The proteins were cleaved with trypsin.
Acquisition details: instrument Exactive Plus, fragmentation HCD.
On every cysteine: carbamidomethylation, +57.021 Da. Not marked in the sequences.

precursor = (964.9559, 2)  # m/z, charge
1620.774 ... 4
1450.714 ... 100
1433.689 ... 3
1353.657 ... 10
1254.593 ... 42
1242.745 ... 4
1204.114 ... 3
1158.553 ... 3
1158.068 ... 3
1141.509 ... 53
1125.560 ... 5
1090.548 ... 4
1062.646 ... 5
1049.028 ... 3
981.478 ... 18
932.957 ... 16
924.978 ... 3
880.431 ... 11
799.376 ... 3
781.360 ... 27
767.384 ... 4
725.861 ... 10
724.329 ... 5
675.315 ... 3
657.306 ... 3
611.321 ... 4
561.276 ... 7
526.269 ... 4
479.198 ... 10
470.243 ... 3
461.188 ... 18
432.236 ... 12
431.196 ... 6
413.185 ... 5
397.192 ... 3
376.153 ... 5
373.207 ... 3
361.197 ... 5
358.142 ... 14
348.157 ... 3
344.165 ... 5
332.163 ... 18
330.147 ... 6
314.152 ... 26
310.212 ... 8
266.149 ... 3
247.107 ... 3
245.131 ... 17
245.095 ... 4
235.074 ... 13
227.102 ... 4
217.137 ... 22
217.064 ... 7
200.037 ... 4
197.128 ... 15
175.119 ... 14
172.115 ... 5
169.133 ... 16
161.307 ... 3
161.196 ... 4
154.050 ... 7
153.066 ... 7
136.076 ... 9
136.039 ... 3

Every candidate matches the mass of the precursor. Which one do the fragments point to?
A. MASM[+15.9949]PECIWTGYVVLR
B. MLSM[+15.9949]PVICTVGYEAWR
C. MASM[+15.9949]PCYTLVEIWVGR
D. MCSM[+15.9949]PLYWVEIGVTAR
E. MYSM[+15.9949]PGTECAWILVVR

MLSM[+15.9949]PVICTVGYEAWR, labeled B.

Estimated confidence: very high, 99%
Annotated peaks:
y1 +R 175.119
y2 +W 361.197
y3 +A 432.236
y4 +E 561.276
y6 +GY 781.360
y7 +V 880.431
y8 +T 981.478
y9 +C 1141.509
y10 +I 1254.593
y11 +V 1353.657
y12 +P 1450.714
y12^2 725.861
y13^2 +M[+15.9949] 799.376
b2 +ML 245.131
b3 +S 332.163
b4 +M[+15.9949] 479.198
b6 +PV 675.315
y12-NH3 1433.689
y14-CH4SO 1620.774
b3-H2O 314.152
b4-H2O 461.188
b6-CH4SO 611.321
b6-H2O 657.306
a2 217.137
precursor-CH4SO^2 932.957
PV-CO internal 169.133
PV internal 197.128
SM[+15.9949]-H2O internal 217.064
SM[+15.9949] internal 235.074
M[+15.9949]P internal 245.095
PVI internal 310.212
LSM[+15.9949]-H2O internal 330.147
M[+15.9949]PV internal 344.165
LSM[+15.9949] internal 348.157
SM[+15.9949]PV internal 431.196
PVIC internal 470.243
imm. Y 136.076